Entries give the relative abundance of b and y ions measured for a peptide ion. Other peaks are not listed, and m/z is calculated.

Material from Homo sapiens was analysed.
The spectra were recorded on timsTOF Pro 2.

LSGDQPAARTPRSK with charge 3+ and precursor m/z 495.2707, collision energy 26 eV
m/z 373.172 intensiteit 45 <b4>
m/z 408.246 intensiteit 56 <y7++>
m/z 487.299 intensiteit 44 <y4>
m/z 492.291 intensiteit 100 <y9++>
m/z 556.320 intensiteit 57 <y10++>
m/z 588.346 intensiteit 43 <y5>
m/z 613.834 intensiteit 9 <y11++>
m/z 642.344 intensiteit 67 <y12++>
m/z 685.860 intensiteit 50 <y13++>

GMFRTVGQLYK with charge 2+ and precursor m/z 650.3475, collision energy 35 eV
m/z 310.176 intensiteit 75 <y2>
m/z 423.260 intensiteit 39 <y3>
m/z 492.239 intensiteit 23 <b4>
m/z 551.319 intensiteit 17 <y4>
m/z 608.340 intensiteit 33 <y5>
m/z 692.355 intensiteit 18 <b6>
m/z 749.376 intensiteit 45 <b7>
m/z 808.456 intensiteit 15 <y7>
m/z 877.435 intensiteit 37 <b8>
m/z 990.519 intensiteit 100 <b9>
m/z 1111.626 intensiteit 36 <y9>
m/z 1153.582 intensiteit 26 <b10>

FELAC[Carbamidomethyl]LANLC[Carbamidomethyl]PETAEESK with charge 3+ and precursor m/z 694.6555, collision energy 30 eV
m/z 234.145 intensiteit 35 <y2>
m/z 277.118 intensiteit 80 <b2>
m/z 390.202 intensiteit 53 <b3>
m/z 445.709 intensiteit 45 <y8++>
m/z 461.239 intensiteit 39 <b4>
m/z 525.724 intensiteit 42 <y9++>
m/z 563.267 intensiteit 59 <y5>
m/z 582.266 intensiteit 53 <y10++>
m/z 621.270 intensiteit 31 <b5>
m/z 639.288 intensiteit 39 <y11++>
m/z 664.315 intensiteit 48 <y6>
m/z 734.354 intensiteit 31 <b6>
m/z 805.391 intensiteit 44 <b7>
m/z 811.363 intensiteit 11 <y14++>
m/z 890.410 intensiteit 100 <y8>
m/z 919.434 intensiteit 36 <b8>
m/z 1032.518 intensiteit 35 <b9>
m/z 1050.441 intensiteit 67 <y9>
m/z 1163.525 intensiteit 39 <y10>
m/z 1192.549 intensiteit 17 <b10>
m/z 1277.568 intensiteit 29 <y11>

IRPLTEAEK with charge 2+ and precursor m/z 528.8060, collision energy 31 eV
m/z 270.192 intensiteit 57 <b2>
m/z 276.155 intensiteit 58 <y2>
m/z 347.193 intensiteit 100 <y3>
m/z 476.235 intensiteit 53 <y4>
m/z 577.283 intensiteit 69 <y5>
m/z 581.377 intensiteit 15 <b5>
m/z 690.367 intensiteit 32 <y6>
m/z 710.420 intensiteit 62 <b6>
m/z 781.457 intensiteit 62 <b7>
m/z 787.420 intensiteit 47 <y7>
m/z 910.499 intensiteit 55 <b8>

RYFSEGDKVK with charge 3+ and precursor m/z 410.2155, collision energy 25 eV
m/z 273.666 intensiteit 77 <y5++>
m/z 320.172 intensiteit 45 <b2>
m/z 374.276 intensiteit 71 <y3>
m/z 467.240 intensiteit 91 <b3>
m/z 489.303 intensiteit 81 <y4>
m/z 546.325 intensiteit 72 <y5>
m/z 554.272 intensiteit 100 <b4>
m/z 675.367 intensiteit 72 <y6>
m/z 683.315 intensiteit 51 <b5>
m/z 740.336 intensiteit 65 <b6>
m/z 762.399 intensiteit 29 <y7>
m/z 855.363 intensiteit 57 <b7>
m/z 983.458 intensiteit 21 <b8>

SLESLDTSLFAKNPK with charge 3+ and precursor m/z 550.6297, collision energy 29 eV
m/z 201.123 intensiteit 44 <b2>
m/z 244.166 intensiteit 47 <y2>
m/z 279.174 intensiteit 34 <y5++>
m/z 330.166 intensiteit 30 <b3>
m/z 352.708 intensiteit 40 <y6++>
m/z 358.208 intensiteit 45 <y3>
m/z 417.198 intensiteit 26 <b4>
m/z 486.303 intensiteit 25 <y4>
m/z 503.290 intensiteit 41 <y9++>
m/z 557.341 intensiteit 60 <y5>
m/z 560.803 intensiteit 59 <y10++>
m/z 617.346 intensiteit 56 <y11++>
m/z 660.862 intensiteit 60 <y12++>
m/z 704.409 intensiteit 4 <y6>
m/z 725.383 intensiteit 100 <y13++>
m/z 746.357 intensiteit 32 <b7>
m/z 781.925 intensiteit 42 <y14++>
m/z 817.493 intensiteit 38 <y7>
m/z 904.525 intensiteit 34 <y8>
m/z 1005.573 intensiteit 54 <y9>
m/z 1120.600 intensiteit 25 <y10>
m/z 1233.684 intensiteit 35 <y11>

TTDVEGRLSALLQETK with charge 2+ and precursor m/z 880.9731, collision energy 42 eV
m/z 248.160 intensiteit 100 <y2>
m/z 318.130 intensiteit 30 <b3>
m/z 377.203 intensiteit 85 <y3>
m/z 417.198 intensiteit 80 <b4>
m/z 505.262 intensiteit 67 <y4>
m/z 546.241 intensiteit 47 <b5>
m/z 618.346 intensiteit 19 <y5>
m/z 731.430 intensiteit 44 <y6>
m/z 872.447 intensiteit 45 <b8>
m/z 1002.583 intensiteit 38 <y9>
m/z 1030.516 intensiteit 43 <b10>
m/z 1143.600 intensiteit 40 <b11>
m/z 1256.684 intensiteit 35 <b12>
m/z 1384.743 intensiteit 31 <b13>

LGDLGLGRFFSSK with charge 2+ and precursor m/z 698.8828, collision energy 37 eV
m/z 286.140 intensiteit 54 <b3>
m/z 321.177 intensiteit 24 <y3>
m/z 456.245 intensiteit 13 <b5>
m/z 468.245 intensiteit 33 <y4>
m/z 615.314 intensiteit 15 <y5>
m/z 771.415 intensiteit 20 <y6>
m/z 782.452 intensiteit 9 <b8>
m/z 828.436 intensiteit 73 <y7>
m/z 929.520 intensiteit 16 <b9>
m/z 941.520 intensiteit 41 <y8>
m/z 998.542 intensiteit 100 <y9>
m/z 1076.589 intensiteit 27 <b10>
m/z 1111.626 intensiteit 34 <y10>
m/z 1163.621 intensiteit 11 <b11>
m/z 1226.653 intensiteit 59 <y11>
m/z 1250.653 intensiteit 6 <b12>
m/z 1283.674 intensiteit 20 <y12>